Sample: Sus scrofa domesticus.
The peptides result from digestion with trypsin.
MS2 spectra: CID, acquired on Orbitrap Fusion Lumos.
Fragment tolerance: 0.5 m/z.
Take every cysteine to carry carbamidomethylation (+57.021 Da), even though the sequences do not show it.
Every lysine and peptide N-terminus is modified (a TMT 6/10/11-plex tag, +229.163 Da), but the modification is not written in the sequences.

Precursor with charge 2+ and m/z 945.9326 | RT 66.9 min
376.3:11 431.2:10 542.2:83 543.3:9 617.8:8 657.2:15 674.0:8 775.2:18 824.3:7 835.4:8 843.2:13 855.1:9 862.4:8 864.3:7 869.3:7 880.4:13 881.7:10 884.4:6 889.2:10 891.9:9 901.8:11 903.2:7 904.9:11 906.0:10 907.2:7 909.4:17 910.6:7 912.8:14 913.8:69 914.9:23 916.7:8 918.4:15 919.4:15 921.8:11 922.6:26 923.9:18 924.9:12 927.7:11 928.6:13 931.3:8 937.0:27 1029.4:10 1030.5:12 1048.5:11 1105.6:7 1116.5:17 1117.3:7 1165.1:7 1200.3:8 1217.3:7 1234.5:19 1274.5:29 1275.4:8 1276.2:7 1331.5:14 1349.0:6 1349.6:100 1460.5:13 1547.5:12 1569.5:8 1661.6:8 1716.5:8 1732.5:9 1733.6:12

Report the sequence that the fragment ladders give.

The precursor at m/z 945.9326, charge 2+, has a neutral mass of 1889.851 Da.

Series: y; read from: C-terminus; start: water plus a proton (19.018):
y? 542.2: +523.2 = residues not identified by this step
y? 843.2: +301.0 = maybe D + W; order not shown
y? 1029.4: +186.2 = W
y? 1116.5: +87.1 = S
y? 1274.5: +158.0 = maybe A + S, or G + T; order not shown
y? 1460.5: +186.0 = W
y? 1547.5: +87.0 = S
Interval from the last y ion to the full peptide (MH+): 343.4 = N with the terminal +229.16

b ladder from the N-terminus, baseline proton = 1.007:
b2 431.2: +430.2 = maybe N + S, after taking off the terminal +229.16; order not shown
b? 775.2: +344.0 = residues not identified by this step
b? 862.4: +87.2 = S
b? 1048.5: +186.1 = W
b? 1105.6: +57.1 = G
b? 1234.5: +128.9 = E
b? 1349.6: +115.1 = D
b? 1569.5: +219.9 = maybe G + Y; order not shown
b? 1716.5: +147.0 = F
Remainder from the last b ion to MH+ minus water: 156.3 = R

Together the steps give NSW[158.0 Da]SWGED[219.9 Da]FR, with each open stretch written as its mass.

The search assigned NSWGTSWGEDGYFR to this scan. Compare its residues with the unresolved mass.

158.0 = GT (calculated 158.069)
219.9 = GY (calculated 220.085)
The whole peptide comes to 1889.854 Da, against 1889.851 measured.

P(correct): 0.99
What each peak is: 431.2 (b2+); 542.2 (y4+); 543.3 (y4+ iso1); 657.2 (y5+ or b4-NH3+); 775.2 (b5+); 843.2 (y7+); 862.4 (b6+); 937.0 (parent-H2O++); 1029.4 (y8+); 1030.5 (b7-H2O+); 1048.5 (b7+); 1105.6 (b8+); 1116.5 (y9+); 1117.3 (y9+ iso1); 1234.5 (b9+); 1274.5 (y11+); 1275.4 (y11+ iso1); 1331.5 (b10-H2O+); 1349.6 (b10+); 1460.5 (y12+); 1547.5 (y13+); 1569.5 (b12+); 1716.5 (b13+)